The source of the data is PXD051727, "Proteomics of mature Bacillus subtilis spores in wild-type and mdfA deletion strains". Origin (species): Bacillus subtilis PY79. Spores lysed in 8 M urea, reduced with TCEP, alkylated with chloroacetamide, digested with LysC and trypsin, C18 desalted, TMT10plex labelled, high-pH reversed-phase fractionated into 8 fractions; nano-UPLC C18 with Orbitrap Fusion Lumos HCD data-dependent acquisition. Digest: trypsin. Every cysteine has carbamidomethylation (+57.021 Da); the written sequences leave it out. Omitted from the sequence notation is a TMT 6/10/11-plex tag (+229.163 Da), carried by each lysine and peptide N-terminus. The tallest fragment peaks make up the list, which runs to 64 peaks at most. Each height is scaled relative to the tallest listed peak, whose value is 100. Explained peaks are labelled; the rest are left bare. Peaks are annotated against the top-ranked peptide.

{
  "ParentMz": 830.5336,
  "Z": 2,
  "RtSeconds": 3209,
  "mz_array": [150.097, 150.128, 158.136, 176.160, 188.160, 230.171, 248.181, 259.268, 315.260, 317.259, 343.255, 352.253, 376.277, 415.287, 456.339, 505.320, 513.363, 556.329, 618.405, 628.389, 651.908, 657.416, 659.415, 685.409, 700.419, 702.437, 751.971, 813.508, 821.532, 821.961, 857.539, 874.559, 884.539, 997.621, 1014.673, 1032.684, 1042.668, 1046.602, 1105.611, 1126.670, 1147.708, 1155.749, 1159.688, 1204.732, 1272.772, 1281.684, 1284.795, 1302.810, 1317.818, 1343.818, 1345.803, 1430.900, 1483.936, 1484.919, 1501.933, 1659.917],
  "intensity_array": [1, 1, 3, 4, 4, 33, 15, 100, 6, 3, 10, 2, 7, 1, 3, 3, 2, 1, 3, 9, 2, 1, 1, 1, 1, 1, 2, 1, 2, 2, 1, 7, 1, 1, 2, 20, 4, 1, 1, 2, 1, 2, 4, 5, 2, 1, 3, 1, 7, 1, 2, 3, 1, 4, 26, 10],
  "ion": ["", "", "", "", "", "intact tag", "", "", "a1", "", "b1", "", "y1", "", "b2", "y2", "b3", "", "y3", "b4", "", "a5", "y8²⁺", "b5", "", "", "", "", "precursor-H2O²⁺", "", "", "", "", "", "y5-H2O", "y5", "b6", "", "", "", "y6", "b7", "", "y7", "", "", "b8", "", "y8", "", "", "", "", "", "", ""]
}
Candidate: ILGN(deam)GKLEK, probability 99%
Elemental formula: C67[13C]12H137N14[15N]3O20 | Calculated mass: 1659.0539 Da | Error: -0.8 ppm | Bonds covered: 8 of 8 | Source protein: Large ribosomal subunit protein uL15 (rplO, P19946) | Neutral mass: 1659.053 Da